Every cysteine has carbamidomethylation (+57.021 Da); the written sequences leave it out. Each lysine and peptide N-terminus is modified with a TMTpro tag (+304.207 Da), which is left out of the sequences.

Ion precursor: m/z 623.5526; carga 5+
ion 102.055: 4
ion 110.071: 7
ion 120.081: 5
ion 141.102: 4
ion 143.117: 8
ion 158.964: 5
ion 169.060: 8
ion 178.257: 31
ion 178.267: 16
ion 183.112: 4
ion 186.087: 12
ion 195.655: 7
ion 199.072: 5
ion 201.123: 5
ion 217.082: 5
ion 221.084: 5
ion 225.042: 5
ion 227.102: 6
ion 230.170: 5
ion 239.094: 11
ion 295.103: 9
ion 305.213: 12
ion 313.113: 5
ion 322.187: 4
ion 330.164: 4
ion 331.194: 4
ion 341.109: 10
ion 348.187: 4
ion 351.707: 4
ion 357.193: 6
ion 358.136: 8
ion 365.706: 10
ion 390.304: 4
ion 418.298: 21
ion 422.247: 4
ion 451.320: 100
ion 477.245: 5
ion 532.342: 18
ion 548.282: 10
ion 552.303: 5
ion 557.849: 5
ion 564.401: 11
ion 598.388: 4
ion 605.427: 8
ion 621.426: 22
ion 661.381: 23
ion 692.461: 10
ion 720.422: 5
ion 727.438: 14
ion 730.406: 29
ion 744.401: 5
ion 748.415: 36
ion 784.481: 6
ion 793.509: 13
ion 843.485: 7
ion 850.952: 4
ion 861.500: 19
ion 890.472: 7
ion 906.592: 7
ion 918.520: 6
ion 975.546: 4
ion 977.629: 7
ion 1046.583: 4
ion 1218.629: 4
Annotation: 451.320 [y1]; 564.401 [y2]; 621.426 [y3]; 692.461 [y4]; 793.509 [y5]; 906.592 [y6]; 977.629 [y7]; 557.849 [y8(2+)]; 727.438 [y11(2+)]; 418.298 [b1]; 532.342 [b2]; 661.381 [b3]; 748.415 [b4]; 861.500 [b5]; 918.520 [b6]; 1046.583 [b7]; 1218.629 [b9]; 730.406 [b4-H2O]; 843.485 [b5-H2O]; 390.304 [a1]; 720.422 [a4]; 183.112 [internal-SI-H2O]; 186.087 [internal-GQ]; 199.072 [internal-ES-H2O]; 201.123 [internal-SI]; 217.082 [internal-ES]; 227.102 [internal-PE]; 322.187 [internal-LHA]; 330.164 [internal-ESI]; 358.136 [internal-GQGD]; 477.245 [internal-PELH]; 548.282 [internal-PELHA]; 102.055 [imm E]; 110.071 [imm H]; 305.213 [tag ion]
Top candidate: INESIGQGDLSELPELHALTAGLK [99%]
Elemental formula: C125[13C]14H231N31[15N]4O44
Calculated monoisotopic mass: 3112.7265 Da
Precursor mass error: +0.0 ppm
Matched intensity: 69%
Bonds covered: 17 of 23
Measured neutral mass: 3112.727 Da
Residues whose order the peaks leave open: G8-D9, L10-L13, P14-L16

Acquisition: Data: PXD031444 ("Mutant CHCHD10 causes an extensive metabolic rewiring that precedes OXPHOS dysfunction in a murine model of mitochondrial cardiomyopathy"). The biological material was derived from Mus musculus. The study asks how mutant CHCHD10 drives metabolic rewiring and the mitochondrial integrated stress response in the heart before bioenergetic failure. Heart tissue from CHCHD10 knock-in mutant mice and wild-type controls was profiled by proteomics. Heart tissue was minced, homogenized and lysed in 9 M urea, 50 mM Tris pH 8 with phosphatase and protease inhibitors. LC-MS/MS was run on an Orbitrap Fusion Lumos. Enzyme used for proteolysis: trypsin. The mass spectrometer used was Orbitrap Fusion Lumos, with HCD as the fragmentation method.